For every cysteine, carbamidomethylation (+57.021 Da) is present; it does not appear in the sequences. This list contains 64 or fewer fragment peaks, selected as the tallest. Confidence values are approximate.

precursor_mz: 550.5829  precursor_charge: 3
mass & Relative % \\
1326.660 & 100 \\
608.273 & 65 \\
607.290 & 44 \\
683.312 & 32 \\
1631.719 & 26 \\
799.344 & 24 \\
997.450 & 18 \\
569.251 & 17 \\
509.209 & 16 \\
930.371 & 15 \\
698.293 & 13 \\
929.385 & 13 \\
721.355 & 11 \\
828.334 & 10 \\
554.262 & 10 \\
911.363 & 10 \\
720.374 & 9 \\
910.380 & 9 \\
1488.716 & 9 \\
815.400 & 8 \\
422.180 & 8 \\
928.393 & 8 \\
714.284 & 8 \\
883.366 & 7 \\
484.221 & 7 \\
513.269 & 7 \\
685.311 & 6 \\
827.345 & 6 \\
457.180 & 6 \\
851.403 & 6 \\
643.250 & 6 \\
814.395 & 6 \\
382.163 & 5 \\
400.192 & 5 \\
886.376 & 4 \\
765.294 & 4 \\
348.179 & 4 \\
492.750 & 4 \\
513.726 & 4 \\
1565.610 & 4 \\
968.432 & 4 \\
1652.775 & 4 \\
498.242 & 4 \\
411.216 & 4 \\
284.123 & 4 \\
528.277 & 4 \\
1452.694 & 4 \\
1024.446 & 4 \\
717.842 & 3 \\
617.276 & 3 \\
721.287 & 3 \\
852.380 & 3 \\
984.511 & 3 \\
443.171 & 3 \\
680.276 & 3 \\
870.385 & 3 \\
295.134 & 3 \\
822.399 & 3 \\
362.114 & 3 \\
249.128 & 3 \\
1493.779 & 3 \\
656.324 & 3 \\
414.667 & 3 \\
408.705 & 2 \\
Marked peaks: {"422.180": "y(3)", "569.251": "y(4)", "698.293": "y(5)", "799.344": "y(6)", "870.385": "y(7)", "484.221": "y(8)(2+)", "400.192": "b(3)", "249.128": "b(4)(2+)", "554.262": "b(5)", "683.312": "b(6)", "851.403": "b(8)", "680.276": "y(5)-18", "852.380": "y(7)-18", "284.123": "int(PGE)"}
Top candidate: RDQPGEPATEFSCR
Confidence: almost certain, 99%
Monoisotopic mass: 1648.7264 Da; Share of listed intensity explained: 21%; Protein: Chondroitin sulfate proteoglycan 4 (CSPG4, Q6UVK1); Residues: 606-619; Species: Homo sapiens; Residues whose order the peaks leave open: R1-Q3, S12-R14

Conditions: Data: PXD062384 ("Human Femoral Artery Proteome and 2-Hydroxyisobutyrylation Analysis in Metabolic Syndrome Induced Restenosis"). The analysed material came from Homo sapiens. The peptides result from digestion with trypsin. Acquired on timsTOF Pro. Charge deconvolution was applied to those fragments whose charge was readable.